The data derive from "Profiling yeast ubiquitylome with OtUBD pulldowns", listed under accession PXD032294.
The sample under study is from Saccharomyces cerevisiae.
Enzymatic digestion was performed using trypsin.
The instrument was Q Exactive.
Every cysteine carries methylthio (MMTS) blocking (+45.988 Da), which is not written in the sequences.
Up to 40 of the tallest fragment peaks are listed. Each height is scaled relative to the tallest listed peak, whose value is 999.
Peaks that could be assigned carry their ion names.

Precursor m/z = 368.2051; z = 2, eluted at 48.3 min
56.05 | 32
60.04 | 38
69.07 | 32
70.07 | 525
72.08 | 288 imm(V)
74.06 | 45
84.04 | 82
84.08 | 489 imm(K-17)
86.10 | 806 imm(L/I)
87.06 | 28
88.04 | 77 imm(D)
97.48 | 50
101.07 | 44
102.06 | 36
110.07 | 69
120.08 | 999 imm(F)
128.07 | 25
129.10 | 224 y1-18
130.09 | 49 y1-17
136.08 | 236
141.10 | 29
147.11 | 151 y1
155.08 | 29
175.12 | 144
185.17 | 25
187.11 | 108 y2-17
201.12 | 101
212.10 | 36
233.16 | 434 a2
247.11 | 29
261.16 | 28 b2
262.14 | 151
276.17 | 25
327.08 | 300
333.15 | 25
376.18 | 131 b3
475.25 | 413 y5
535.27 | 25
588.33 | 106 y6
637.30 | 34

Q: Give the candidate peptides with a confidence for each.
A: FIDGVGK
Confidence in the match: good, 85%
Alternatives: none